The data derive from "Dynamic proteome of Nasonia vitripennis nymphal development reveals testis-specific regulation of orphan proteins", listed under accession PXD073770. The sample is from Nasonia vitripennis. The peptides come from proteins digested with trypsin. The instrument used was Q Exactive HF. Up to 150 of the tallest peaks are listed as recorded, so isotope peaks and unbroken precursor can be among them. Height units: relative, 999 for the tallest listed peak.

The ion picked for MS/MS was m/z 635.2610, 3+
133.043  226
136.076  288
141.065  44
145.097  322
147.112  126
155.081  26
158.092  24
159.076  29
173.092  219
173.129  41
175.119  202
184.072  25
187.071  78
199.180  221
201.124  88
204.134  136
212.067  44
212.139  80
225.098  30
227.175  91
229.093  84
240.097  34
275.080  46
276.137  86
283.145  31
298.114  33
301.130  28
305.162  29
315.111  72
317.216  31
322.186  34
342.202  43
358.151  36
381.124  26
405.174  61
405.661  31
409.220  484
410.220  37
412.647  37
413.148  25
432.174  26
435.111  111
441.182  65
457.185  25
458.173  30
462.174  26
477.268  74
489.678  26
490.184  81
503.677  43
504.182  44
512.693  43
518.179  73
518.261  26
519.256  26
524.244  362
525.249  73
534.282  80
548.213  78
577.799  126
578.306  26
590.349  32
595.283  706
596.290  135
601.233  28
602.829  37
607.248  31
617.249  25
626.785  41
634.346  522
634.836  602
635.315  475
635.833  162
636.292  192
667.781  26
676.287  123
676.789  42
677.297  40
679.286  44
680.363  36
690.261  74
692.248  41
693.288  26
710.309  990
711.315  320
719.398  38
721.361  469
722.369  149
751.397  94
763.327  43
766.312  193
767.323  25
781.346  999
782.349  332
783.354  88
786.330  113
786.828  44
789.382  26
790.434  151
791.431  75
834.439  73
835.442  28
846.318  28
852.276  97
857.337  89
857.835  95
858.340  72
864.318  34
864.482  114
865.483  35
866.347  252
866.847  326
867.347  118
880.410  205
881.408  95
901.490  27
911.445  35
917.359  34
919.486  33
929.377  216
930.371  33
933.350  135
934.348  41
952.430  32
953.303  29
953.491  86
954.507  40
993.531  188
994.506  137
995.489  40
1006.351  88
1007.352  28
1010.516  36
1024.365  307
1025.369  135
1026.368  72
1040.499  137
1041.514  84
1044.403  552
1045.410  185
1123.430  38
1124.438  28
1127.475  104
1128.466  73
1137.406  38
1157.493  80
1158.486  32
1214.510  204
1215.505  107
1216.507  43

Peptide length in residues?
17 residues in total.

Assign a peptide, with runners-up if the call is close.
ATC(+57.02)GYHSSC(+57.02)VADADSFR [very strong]

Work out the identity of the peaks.
175.119 -> y1 | 322.186 -> y2 | 409.220 -> y3 | 524.244 -> y4 | 595.283 -> y5 | 710.309 -> y6 | 781.346 -> y7 | 880.410 -> y8 | 1127.475 -> y10 | 1214.510 -> y11 | 676.287 -> y12++ | 786.330 -> y14++ | 866.347 -> y15++ | 173.092 -> b2 | 690.261 -> b6 | 864.318 -> b8 | 1024.365 -> b9 | 1123.430 -> b10 | 158.092 -> y1-NH3 | 305.162 -> y2-NH3 | 693.288 -> y6-NH3 | 763.327 -> y7-H2O | 667.781 -> y12-NH3++ | 857.337 -> y15-H2O++ | 155.081 -> b2-H2O | 315.111 -> b3-H2O | 846.318 -> b8-H2O | 1006.351 -> b9-H2O | 503.677 -> b9-H2O++ | 145.097 -> a2 | 159.076 -> int(AD-CO) | 187.071 -> int(AD) | 225.098 -> int(HS) | 301.130 -> int(YH) | 358.151 -> int(GYH) | 381.124 -> int(C(+57.02)GY) | 518.179 -> int(C(+57.02)GYH) | 133.043 -> immonium C(cam) | 136.076 -> immonium Y | 410.220 -> y3 isotope | 504.182 -> b9-H2O++ isotope | 525.249 -> y4 isotope | 596.290 -> y5 isotope | 676.789 -> y12++ isotope | 677.297 -> y12++ 2nd isotope | 711.315 -> y6 isotope | 782.349 -> y7 isotope | 783.354 -> y7 2nd isotope | 786.828 -> y14++ isotope | 857.835 -> y15-H2O++ isotope | 858.340 -> y15-H2O++ 2nd isotope | 866.847 -> y15++ isotope | 867.347 -> y15++ 2nd isotope | 881.408 -> y8 isotope | 1007.352 -> b9-H2O isotope | 1025.369 -> b9 isotope | 1026.368 -> b9 2nd isotope | 1124.438 -> b10 isotope | 1215.505 -> y11 isotope | 1216.507 -> y11 2nd isotope
Apparently also in the isolation window: NNSYAEISAATK (2+), giving 147.112 -> y1 | 229.093 -> b2 | 477.268 -> y5 | 590.349 -> y6 | 719.398 -> y7 | 790.434 -> y8 | 953.491 -> y9